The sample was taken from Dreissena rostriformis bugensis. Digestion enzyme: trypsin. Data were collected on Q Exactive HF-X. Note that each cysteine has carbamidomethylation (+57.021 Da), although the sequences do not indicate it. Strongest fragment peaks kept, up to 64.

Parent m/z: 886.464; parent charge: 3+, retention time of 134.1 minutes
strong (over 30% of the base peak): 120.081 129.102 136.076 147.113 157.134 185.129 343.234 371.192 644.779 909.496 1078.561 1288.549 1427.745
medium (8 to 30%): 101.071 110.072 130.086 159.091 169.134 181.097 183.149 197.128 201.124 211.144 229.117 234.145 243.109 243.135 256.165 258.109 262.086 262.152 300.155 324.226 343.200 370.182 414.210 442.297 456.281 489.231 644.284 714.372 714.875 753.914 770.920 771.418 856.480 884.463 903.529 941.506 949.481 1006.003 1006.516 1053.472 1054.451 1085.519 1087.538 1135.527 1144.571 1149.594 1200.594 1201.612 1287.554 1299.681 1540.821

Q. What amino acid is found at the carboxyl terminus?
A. The residue is lysine (K).

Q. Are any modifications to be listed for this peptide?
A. No, there is none to report.

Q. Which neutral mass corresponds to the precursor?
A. Taking the proton mass 1.00728 off the m/z and then multiplying by 3 gives 2656.370 Da.

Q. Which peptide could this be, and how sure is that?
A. LAADIYENGGILGAVCHGTVGFVPVK - 0.99

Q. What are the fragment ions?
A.
147.113 → y1
343.234 → y3
442.297 → y4
903.529 → y9
1299.681 → y12
1427.745 → y14
714.372 → y14(2+)
1540.821 → y15
770.920 → y15(2+)
941.506 → y19(2+)
1087.538 → y21(2+)
1201.612 → y23(2+)
185.129 → b2
256.165 → b3
371.192 → b4
129.102 → y1-H2O
130.086 → y1-NH3
1078.561 → y21-H2O(2+)
157.134 → a2
343.200 → a4
169.134 → internal VP-CO
197.128 → internal VP
201.124 → internal TV
229.117 → internal DI
258.109 → internal AAD
300.155 → internal ADI
110.072 → imm H
120.081 → imm F
136.076 → imm Y
714.875 → y14(2+) iso1
771.418 → y15(2+) iso1

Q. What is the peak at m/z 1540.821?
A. That's y15 at m/z 1540.821, in other words the last 15 residues (LGAVCHGTVGFVPVK), charge 1+.

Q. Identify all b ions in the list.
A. b2, b3 and b4.

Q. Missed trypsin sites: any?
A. No missed sites.